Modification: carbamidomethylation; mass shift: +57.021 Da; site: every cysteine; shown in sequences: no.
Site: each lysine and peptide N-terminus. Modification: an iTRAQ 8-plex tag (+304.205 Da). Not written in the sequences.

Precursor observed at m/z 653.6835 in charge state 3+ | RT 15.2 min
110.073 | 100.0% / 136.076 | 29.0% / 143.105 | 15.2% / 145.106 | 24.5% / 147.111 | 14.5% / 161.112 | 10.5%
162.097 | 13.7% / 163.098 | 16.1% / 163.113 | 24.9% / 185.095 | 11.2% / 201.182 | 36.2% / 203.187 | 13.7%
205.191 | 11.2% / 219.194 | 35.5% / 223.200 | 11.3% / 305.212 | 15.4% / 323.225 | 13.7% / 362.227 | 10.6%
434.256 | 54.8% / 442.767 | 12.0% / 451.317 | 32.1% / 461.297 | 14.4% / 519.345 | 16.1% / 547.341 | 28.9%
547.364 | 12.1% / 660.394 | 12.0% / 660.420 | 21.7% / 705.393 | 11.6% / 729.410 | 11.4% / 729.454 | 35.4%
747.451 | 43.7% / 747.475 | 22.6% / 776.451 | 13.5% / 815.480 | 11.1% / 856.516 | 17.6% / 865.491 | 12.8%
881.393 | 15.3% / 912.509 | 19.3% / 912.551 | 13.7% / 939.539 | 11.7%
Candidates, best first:
* EILSHYPSNYK [99%]
Formula: C76[13C]14H139N21[15N]2O25 | Monoisotopic mass: 1958.0723 Da | Explained intensity: 48% | Bonds covered: 7 of 10 | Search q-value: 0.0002 | Precursor neutral mass: 1958.029 Da | Order taken from the database: P7-Y10
Matched peaks: 110.073 = immonium H, 136.076 = immonium Y, 305.212 = whole tag, 434.256 = b1, 442.767 = b5^2, 451.317 = y1, 519.345 = a2, 547.341 = b2, 660.420 = b3, 729.454 = b4-H2O, 747.451 = b4, 912.509 = y5

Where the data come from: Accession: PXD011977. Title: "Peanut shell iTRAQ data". The origin of the sample is Arachis hypogaea. Recorded for this sample: run type: fraction series; material: shell; extract: high-pH reversed-phase peptide fraction; itraq channels: mixed treatment conditions. The protein sample was treated with trypsin for digestion. Instrument for these spectra: TripleTOF 5600.